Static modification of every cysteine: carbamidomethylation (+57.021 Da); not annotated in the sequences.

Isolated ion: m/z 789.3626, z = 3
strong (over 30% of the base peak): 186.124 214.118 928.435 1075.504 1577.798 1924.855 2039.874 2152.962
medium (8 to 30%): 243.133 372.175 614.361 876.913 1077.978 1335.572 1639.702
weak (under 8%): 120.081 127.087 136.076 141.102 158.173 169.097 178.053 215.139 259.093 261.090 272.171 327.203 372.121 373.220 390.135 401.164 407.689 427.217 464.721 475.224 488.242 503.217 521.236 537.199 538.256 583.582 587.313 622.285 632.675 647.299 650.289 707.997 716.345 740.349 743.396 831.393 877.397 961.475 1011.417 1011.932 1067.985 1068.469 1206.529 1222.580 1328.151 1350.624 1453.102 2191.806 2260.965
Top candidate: NVIDGDLCEQFNSMEPNKQK
Match probability: 0.99
Backbone bonds with an ion: 12 of 19
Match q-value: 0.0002
Residues whose order the peaks leave open: N1-V2, G5-D6, S13-M14, P16-K20
Peak assignments: 614.36: y5; 743.40: y6; 961.48: y8; 1075.50: y9; 538.26: y9(2+); 1222.58: y10; 1350.62: y11; 740.35: y12(2+); 1639.70: y13; 876.91: y14(2+); 1924.86: y16; 2039.87: y17; 2152.96: y18; 214.12: b2; 327.20: b3; 1011.93: y17-NH3(2+); 1067.99: y18-H2O(2+); 1068.47: y18-NH3(2+); 186.12: a2; 261.09: int ME; 401.16: int IDGD; 120.08: imm. F

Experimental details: Sampled organism(s): Homo sapiens. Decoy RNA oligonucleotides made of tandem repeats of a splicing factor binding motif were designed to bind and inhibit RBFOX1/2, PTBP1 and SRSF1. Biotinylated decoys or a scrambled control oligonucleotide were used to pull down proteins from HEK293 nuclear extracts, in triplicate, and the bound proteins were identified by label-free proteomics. Recorded for this sample: strain: HEK293; material: nuclear extract; extract: biotinylated RNA oligonucleotide pull-down. For digestion, trypsin was used. Note that the instrument was Q Exactive. Fragments with a clear isotope pattern were recalculated as singly charged ions.